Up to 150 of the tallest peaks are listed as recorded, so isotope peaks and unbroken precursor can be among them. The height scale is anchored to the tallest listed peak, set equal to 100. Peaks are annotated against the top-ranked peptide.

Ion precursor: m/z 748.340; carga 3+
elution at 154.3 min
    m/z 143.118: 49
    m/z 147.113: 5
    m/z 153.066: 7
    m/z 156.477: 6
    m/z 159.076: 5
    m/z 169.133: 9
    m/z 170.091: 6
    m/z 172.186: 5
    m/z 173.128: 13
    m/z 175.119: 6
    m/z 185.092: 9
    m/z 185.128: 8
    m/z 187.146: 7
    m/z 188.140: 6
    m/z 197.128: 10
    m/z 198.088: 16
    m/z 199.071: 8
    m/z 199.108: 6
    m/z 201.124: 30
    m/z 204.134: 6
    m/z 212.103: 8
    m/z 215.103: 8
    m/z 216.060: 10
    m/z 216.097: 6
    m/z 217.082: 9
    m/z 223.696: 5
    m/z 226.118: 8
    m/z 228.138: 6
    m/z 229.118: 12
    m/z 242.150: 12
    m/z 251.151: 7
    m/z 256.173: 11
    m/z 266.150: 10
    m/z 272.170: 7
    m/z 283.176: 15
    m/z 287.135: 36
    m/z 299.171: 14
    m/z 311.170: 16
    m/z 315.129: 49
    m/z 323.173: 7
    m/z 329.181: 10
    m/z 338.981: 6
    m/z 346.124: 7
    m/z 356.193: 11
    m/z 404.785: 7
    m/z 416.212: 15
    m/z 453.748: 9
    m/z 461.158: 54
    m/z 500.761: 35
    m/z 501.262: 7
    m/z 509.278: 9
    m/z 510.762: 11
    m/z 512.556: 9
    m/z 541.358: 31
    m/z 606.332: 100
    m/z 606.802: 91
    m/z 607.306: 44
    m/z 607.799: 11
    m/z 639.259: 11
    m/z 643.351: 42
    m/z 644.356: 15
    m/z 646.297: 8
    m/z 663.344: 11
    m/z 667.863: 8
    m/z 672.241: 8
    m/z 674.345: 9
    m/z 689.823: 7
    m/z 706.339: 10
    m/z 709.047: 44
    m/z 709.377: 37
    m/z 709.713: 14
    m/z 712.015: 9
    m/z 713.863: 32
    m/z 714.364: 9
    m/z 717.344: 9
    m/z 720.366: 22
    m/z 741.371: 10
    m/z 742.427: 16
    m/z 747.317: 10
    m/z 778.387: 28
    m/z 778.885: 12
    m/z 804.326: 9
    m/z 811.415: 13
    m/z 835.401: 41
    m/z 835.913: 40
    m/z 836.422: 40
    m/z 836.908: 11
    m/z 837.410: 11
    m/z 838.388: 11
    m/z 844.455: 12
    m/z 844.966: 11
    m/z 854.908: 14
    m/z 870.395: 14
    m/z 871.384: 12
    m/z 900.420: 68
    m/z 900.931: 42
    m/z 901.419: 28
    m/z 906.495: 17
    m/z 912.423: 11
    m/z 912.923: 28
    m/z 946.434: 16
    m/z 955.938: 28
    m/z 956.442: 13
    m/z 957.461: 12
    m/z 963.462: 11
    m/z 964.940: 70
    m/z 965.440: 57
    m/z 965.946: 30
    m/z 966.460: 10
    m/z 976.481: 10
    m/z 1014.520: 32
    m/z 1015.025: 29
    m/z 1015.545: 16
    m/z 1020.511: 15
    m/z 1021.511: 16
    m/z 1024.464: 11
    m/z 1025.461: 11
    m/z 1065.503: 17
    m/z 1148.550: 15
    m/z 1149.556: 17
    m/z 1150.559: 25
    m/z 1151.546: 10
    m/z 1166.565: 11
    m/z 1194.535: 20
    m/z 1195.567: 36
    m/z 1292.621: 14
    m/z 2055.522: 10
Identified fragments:
y1	175.119
y2	272.170
y4	541.358
y8++	500.761
y10++	606.802
y11++	663.344
y12++	713.863
y13++	778.387
y15++	900.420
y16++	964.940
b2	216.060
b3	315.129
y10-NH3	1195.567
y16-H2O++	955.938
a3	287.135
int(DET)	346.124
int(PDSEQD)	672.241
y8++ isotope	501.262
y10++ isotope	607.306
y12++ isotope	714.364
y13++ isotope	778.885
y16-H2O++ isotope	956.442
y16++ isotope	965.440
y16++ 2nd isotope	965.946
Proposed peptide: [+43.0058]-GDVEEDETIPDSEQDIRPR
ID confidence: 99%
Formula: C90H143N27O40
From protein: Transportin-1 (TNPO1, Q92973)
Position in protein: 328-346
Organism: Homo sapiens
Precursor neutral mass: 2241.998 Da
Order not fixed by the main ion series: G1-D2, E5-D6, P10-D11, S12-D15, I16-R17

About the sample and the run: Species of origin: Homo sapiens. Recorded for this sample: strain: U2OS; material: whole cell lysate; method: SILAC (light vs heavy arginine), Q Exactive Top10 DDA. Proteins were proteolysed with trypsin. The peptide ions were fragmented by HCD.